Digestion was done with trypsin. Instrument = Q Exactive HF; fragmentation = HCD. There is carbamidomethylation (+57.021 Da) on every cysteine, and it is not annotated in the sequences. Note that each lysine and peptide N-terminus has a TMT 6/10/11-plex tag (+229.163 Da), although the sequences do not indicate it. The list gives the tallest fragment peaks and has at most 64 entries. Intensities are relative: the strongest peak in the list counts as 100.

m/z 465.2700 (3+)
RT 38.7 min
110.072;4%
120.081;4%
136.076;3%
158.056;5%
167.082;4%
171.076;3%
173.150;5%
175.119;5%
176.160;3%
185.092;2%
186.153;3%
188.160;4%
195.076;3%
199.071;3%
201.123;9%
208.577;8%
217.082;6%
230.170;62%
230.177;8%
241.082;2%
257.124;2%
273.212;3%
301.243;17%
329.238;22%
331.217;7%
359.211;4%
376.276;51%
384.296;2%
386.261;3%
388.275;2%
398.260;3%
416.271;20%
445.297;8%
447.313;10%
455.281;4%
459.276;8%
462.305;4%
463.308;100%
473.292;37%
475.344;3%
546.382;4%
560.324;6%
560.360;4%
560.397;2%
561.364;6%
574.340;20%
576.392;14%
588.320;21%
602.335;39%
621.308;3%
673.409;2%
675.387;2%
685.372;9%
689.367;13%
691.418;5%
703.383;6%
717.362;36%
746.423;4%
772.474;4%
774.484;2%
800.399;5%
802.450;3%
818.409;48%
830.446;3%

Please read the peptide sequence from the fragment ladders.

With a charge of 3+, the precursor at m/z 465.2700 amounts to 1392.788 Da as a neutral molecule.

Reading from the C-terminal end, the y series starts at water plus a proton (19.018):
y1 376.276: +357.258 = K(+229.16)
y2 463.308: +87.032 = S
y3 576.392: +113.084 = L/I
y4 691.418: +115.026 = D
Gap between the last y ion and the whole peptide (MH+): 702.38 = residues left unassigned

b ions, from the N-terminus, starting at a proton (1.007):
b1 329.238: +328.231 = V with the terminal +229.16
b2 416.271: +87.033 = S
b3 473.292: +57.021 = G
b4 602.335: +129.043 = E
b5 703.383: +101.048 = T
b6 818.409: +115.026 = D
From the final b ion to the whole peptide (MH+ minus water): 557.38 = residues left unassigned

The matching peptide is VSGETDLSK; 1392.787 Da is its calculated mass. The steps do not tell L from I, so the letters chosen there are not shown by the ladders.

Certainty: near certain
Fragment ions:
- 463.31: y2+
- 230.17: whole tag
- 376.28: y1+
- 818.41: b6+
- 602.34: b4+
- 473.29: b3+
- 329.24: b1+
- 416.27: b2+
- 574.34: a4+
- 301.24: a1+
- 576.39: y3+
- 201.12: internal-LS
- 685.37: b5-H2O+
- 445.30: a3+
- 703.38: b5+
- 217.08: internal-TD
- 800.40: b6-H2O+
- 691.42: y4+
- 455.28: b3-H2O+
- 199.07: internal-TD-H2O
- 398.26: b2-H2O+
- 388.28: a2+
- 675.39: a5+
- 673.41: y4-H2O+